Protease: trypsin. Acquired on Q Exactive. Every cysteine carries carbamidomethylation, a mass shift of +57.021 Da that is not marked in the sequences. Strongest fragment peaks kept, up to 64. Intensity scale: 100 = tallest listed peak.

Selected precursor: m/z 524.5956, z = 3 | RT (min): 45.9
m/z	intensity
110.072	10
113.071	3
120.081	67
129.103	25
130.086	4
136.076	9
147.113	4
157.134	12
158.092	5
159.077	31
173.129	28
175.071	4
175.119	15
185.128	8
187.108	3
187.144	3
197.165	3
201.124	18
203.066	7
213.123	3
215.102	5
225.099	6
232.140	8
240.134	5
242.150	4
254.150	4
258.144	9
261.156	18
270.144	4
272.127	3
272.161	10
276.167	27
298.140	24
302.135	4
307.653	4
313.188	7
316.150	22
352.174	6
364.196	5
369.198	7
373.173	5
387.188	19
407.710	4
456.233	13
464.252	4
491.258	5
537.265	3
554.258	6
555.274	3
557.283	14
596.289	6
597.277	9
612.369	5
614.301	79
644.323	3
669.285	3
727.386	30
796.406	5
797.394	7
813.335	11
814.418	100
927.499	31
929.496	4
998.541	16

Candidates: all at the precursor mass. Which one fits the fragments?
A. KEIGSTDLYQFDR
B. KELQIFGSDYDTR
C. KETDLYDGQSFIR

B
How many b and y ions does each candidate match? 2 for A, 7 for B and 2 for C.

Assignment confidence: confident
Annotated peaks: 120.081 = immonium F | 136.076 = immonium Y | 158.092 = y1-NH3+ | 175.119 = y1+ | 240.134 = b2-H2O+ | 258.144 = b2+ | 276.167 = y2+ | 554.258 = y4+ | 612.369 = b5+ | 669.285 = y5+ | 813.335 = y7+
Further peaks fit a co-eluting peptide: TGVDSLAISIGTSHGR (3+), giving 159.077 = b2+ | 232.140 = y2+ | 369.198 = y3+ | 373.173 = b4+ | 456.233 = y4+ | 557.283 = y5+ | 614.301 = y6+ | 644.323 = b7+ | 727.386 = y7+ | 814.418 = y8+ | 927.499 = y9+ | 998.541 = y10+